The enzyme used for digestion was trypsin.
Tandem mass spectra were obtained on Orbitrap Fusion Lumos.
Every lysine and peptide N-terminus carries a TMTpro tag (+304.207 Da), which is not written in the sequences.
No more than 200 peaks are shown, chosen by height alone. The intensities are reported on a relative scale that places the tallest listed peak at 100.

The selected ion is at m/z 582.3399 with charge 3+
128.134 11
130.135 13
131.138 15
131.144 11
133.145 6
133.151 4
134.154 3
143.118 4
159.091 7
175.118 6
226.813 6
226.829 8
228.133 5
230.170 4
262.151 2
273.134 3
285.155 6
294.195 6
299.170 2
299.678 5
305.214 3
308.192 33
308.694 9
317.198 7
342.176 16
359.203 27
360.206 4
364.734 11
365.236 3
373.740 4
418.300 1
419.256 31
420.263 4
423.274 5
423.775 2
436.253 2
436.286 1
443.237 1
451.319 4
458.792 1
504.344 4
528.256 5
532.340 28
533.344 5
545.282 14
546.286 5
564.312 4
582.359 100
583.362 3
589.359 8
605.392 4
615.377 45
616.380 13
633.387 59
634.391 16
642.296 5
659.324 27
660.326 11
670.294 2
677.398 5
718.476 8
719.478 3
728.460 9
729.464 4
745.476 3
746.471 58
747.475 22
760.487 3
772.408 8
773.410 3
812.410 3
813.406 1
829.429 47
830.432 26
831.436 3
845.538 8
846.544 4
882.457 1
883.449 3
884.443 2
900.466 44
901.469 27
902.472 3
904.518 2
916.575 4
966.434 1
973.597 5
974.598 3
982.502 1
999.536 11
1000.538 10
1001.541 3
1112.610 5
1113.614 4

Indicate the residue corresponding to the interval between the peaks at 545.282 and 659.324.
Gap of 114.042 observed, consistent with residue mass 114.043 for asparagine (N).

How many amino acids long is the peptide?
The peptide has 13 residues.

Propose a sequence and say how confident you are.
1. NLTLVAGINWPSR, very high

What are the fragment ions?
128.134 -> tag reporter; 130.135 -> tag reporter; 131.138 -> tag reporter; 131.144 -> tag reporter; 133.145 -> tag reporter; 133.151 -> tag reporter; 134.154 -> tag reporter; 159.091 -> immonium W; 175.118 -> y1; 228.133 -> internal IN; 262.151 -> y2; 285.155 -> internal GIN; 305.214 -> intact tag; 342.176 -> y3-NH3; 359.203 -> y3; 360.206 -> y3 iso1; 419.256 -> b1; 420.263 -> b1 iso1; 504.344 -> a2; 528.256 -> y4-NH3; 532.340 -> b2; 533.344 -> b2 iso1; 545.282 -> y4; 546.286 -> y4 iso1; 605.392 -> a3; 615.377 -> b3-H2O; 616.380 -> b3-H2O iso1; 633.387 -> b3; 634.391 -> b3 iso1; 642.296 -> y5-NH3; 659.324 -> y5; 660.326 -> y5 iso1; 718.476 -> a4; 719.478 -> a4 iso1; 728.460 -> b4-H2O; 729.464 -> b4-H2O iso1; 746.471 -> b4; 747.475 -> b4 iso1; 772.408 -> y6; 773.410 -> y6 iso1; 812.410 -> y7-NH3; 829.429 -> y7; 830.432 -> y7 iso1; 831.436 -> y7 iso2; 845.538 -> b5; 846.544 -> b5 iso1; 882.457 -> y8-H2O; 900.466 -> y8; 901.469 -> y8 iso1; 902.472 -> y8 iso2; 916.575 -> b6; 973.597 -> b7; 974.598 -> b7 iso1; 982.502 -> y9-NH3; 999.536 -> y9; 1000.538 -> y9 iso1; 1001.541 -> y9 iso2; 1112.610 -> y10; 1113.614 -> y10 iso1

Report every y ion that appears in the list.
y1, y2, y3, y4, y5, y6, y7, y8, y9 and y10.

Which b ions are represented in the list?
b1, b2, b3, b4, b5, b6 and b7.

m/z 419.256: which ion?
m/z 419.256 is labelled b1, which refers to the first residue (N), charge 1+.